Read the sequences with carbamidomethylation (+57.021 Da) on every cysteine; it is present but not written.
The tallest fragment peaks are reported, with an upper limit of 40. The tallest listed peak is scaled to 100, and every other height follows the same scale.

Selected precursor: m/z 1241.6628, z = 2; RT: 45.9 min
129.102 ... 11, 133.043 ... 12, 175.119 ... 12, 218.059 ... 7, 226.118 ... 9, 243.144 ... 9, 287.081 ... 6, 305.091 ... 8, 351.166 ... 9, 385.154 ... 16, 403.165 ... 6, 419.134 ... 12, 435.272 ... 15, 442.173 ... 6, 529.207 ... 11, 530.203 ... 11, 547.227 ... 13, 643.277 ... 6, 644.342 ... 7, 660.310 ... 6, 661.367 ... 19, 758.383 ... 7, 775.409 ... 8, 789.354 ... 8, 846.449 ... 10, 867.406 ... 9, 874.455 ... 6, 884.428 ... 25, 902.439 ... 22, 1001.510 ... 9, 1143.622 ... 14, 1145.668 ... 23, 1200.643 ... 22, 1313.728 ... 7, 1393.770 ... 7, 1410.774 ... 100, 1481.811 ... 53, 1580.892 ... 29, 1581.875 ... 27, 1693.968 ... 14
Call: ELCGSNKLVAPLGPTVANPELFR
ID confidence: high, 99%
Lower-ranked matches: nothing close
Modifications: only the fixed ones
Elemental formula: C110H180N30O33S
Error: +2.4 ppm
Share of listed intensity explained: 78%
Bond coverage: 13 of 22
Precursor neutral mass: 2481.311 Da
Peak assignments: 1410.774 (y13+), 1481.811 (y14+), 1580.892 (y15+), 884.428 (b8-H2O+), 1200.643 (y11+), 902.439 (b8+), 661.367 (y5+), 385.154 (b3-H2O+), 435.272 (y3+), 1143.622 (y10+), 1693.968 (y16+), 133.043 (Imm-C(cam)), 175.119 (y1+), 419.134 (internal CGSN), 529.207 (b5-H2O+), 846.449 (y7+), 243.144 (internal NK), 1001.510 (b9+), 789.354 (b7+), 305.091 (internal CGS), 775.409 (y6+), 758.383 (y6-NH3+), 218.059 (internal CG), 1313.728 (y12+), 644.342 (y5-NH3+), 403.165 (b3+), 442.173 (b4-H2O+), 287.081 (internal CGS-H2O)

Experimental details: Sample conditions: run type: standard. Method used for fragmentation: HCD. Material: synthetic peptides.